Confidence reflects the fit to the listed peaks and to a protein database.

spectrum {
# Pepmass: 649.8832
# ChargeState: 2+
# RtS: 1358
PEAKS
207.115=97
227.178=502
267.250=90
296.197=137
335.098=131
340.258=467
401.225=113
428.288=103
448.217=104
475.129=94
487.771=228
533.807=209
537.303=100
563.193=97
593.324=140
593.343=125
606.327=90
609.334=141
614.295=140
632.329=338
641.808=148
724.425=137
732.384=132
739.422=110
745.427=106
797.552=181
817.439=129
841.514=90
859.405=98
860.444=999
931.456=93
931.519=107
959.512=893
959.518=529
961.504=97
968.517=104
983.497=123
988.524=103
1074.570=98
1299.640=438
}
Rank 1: ILIVN(deam)LSQLER
Estimated probability: 99%
Runners-up: n/a
Elemental formula: C58H103N15O18; Intensity explained: 38%; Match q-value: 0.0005; Source protein: Large ribosomal subunit protein uL15 (rplO, B2UQM8); Location: 76-86; Species: Akkermansia muciniphila; Measured neutral mass: 1297.752 Da; Residues whose order the peaks leave open: S7-R11
Ions assigned:
632.329,y5
745.427,y6
860.444,y7
959.518,y8
593.343,y10^2
227.178,b2
340.258,b3

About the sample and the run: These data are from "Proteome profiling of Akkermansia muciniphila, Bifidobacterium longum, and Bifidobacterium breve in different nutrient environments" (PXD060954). Origin (species): Akkermansia muciniphila ATCC BAA-835. Recorded for this sample: strain: ATCC BAA-835; treatment: monoculture; medium: BHI base medium; material: cell pellet; time: 24 h. Enzymatic digestion was performed using trypsin. The mass spectrometer was timsTOF Pro.